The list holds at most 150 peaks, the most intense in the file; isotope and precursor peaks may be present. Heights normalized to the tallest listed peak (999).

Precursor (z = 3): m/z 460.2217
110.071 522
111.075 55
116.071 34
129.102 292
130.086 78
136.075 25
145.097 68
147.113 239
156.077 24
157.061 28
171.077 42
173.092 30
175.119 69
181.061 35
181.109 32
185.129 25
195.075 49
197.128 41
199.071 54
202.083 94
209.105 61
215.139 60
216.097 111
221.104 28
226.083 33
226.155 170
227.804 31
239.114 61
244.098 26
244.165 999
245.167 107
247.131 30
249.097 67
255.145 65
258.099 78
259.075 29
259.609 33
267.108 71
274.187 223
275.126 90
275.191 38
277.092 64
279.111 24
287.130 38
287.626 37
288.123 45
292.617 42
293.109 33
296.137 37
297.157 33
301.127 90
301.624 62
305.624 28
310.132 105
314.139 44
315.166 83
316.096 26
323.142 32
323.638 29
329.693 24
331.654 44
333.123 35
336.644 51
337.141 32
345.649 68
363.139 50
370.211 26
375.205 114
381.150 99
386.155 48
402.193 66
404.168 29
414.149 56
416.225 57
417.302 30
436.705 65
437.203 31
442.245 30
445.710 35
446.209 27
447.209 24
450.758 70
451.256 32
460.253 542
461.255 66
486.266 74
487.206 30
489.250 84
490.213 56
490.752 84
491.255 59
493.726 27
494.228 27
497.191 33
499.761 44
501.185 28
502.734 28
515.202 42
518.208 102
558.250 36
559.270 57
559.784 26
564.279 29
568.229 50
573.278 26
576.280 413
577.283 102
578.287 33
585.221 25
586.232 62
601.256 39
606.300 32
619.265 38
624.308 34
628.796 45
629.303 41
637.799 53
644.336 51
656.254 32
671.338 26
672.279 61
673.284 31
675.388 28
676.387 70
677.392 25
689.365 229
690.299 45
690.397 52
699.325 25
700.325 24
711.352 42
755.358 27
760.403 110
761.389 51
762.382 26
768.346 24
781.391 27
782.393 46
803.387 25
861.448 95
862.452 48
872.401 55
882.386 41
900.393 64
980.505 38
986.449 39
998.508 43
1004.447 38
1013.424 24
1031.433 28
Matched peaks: 110.071 [Imm-H], 111.075 [Imm-H isotope], 129.102 [y1-H2O], 130.086 [y1-NH3], 145.097 [internal-TA-CO], 147.113 [y1], 173.092 [internal-TA], 185.129 [internal-AL], 202.083 [internal-SN], 216.097 [a2], 221.104 [internal-HT-H2O], 226.083 [b2-H2O], 226.155 [y2-H2O], 239.114 [internal-HT], 244.165 [y2], 245.167 [y2 isotope], 247.131 [internal-HH-CO], 249.097 [internal-EH-H2O], 259.609 [b4(2+)], 267.108 [internal-EH], 275.126 [internal-HH], 297.157 [internal-LSN-H2O], 301.127 [b5-H2O(2+)], 301.624 [b5-NH3(2+)], 310.132 [b5(2+)], 315.166 [internal-LSN], 333.123 [internal-SNM], 336.644 [b6-H2O(2+)], 337.141 [b6-NH3(2+)], 345.649 [b6(2+)], 363.139 [b3-H2O], 375.205 [y3], 381.150 [b3], 386.155 [internal-EHH-H2O], 402.193 [b7(2+)], 404.168 [internal-EHH], 436.705 [b8-H2O(2+)], 437.203 [b8-H2O(2+) isotope], 445.710 [b8(2+)], 446.209 [internal-LSNM], 447.209 [internal-HHTA], 489.250 [y4], 490.213 [a4], 490.752 [y9-H2O(2+)], 491.255 [y9-H2O(2+) isotope], 493.726 [b9-H2O(2+)], 494.228 [b9-H2O(2+) isotope], 499.761 [y9(2+)], 501.185 [b4-NH3], 502.734 [b9(2+)], 518.208 [b4], 576.280 [y5], 577.283 [y5 isotope], 578.287 [y5 2nd isotope], 619.265 [b5], 672.279 [b6-H2O], 673.284 [b6-H2O isotope], 689.365 [y6], 690.299 [b6], 760.403 [y7], 803.387 [b7], 861.448 [y8], 862.452 [y8 isotope], 872.401 [b8-H2O], 980.505 [y9-H2O], 986.449 [b9-H2O], 998.508 [y9], 1004.447 [b9]
Sequences that fit:
* NEHHTALSNMPK	99%
Modified residues: none
Formula: C57H91N19O19S
Calculated monoisotopic mass: 1377.6459 Da
Error: -1.9 ppm
Intensity explained: 61%
Backbone bonds with an ion: 9 of 11
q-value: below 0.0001
Taxon: Mus musculus
Precursor neutral mass: 1377.643 Da
Order taken from the database: N1-H3

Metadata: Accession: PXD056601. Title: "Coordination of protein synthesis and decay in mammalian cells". The origin of the sample is Mus musculus. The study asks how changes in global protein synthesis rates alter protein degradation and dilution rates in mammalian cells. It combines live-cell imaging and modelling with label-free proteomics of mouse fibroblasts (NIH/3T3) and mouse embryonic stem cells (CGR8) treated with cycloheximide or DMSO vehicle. Digestion enzyme: trypsin. The spectra come from Orbitrap Exploris 480, and fragmentation was by HCD.